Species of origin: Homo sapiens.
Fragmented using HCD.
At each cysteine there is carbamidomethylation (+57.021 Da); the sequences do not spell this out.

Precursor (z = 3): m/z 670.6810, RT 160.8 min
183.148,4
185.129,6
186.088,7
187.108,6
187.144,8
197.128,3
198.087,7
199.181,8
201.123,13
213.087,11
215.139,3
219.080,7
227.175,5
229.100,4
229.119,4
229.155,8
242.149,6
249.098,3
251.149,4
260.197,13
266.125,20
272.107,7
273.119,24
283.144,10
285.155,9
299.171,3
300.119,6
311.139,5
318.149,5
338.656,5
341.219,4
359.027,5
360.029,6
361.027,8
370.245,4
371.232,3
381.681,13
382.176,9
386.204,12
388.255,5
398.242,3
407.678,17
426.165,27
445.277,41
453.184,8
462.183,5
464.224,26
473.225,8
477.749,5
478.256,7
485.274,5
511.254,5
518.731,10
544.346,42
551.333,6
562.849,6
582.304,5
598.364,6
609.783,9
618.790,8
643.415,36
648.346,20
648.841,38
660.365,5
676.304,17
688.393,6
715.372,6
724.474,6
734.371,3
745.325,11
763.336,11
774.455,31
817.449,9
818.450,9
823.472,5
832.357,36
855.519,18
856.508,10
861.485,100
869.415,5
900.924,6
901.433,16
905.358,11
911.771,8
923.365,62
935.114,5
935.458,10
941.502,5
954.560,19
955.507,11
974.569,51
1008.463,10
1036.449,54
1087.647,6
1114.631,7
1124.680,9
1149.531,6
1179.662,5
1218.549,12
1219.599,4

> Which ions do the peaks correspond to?
y2: 260.197
y3: 388.255
y4: 445.277
y5: 544.346
y6: 643.415
y7: 774.455
y8: 861.485
y9: 974.569
y10: 1087.647
y16(3+): 582.304
b2: 266.125
b4: 464.224
b6: 676.304
b6(2+): 338.656
b7: 763.336
b7(2+): 382.176
b8: 923.365
b8(2+): 462.183
b9: 1036.449
b9(2+): 518.731
b10: 1149.531
b11(2+): 618.790
y3-H2O: 370.245
y3-NH3: 371.232
b2-NH3: 249.098
b7-H2O: 745.325
b8-H2O: 905.358
b8-H2O(2+): 453.184
b11-H2O: 1218.549
b11-H2O(2+): 609.783
internal-GQ: 186.088
internal-II-CO: 199.181
internal-IS: 201.123
internal-PD: 213.087
internal-SM: 219.080
internal-II: 227.175
internal-QL: 242.149
internal-VGQ: 285.155
internal-GQL: 299.171
internal-PDS: 300.119
internal-SMV: 318.149
internal-VGQL: 398.242

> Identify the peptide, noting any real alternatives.
HQPTPDSCIISMVVGQLK (99%)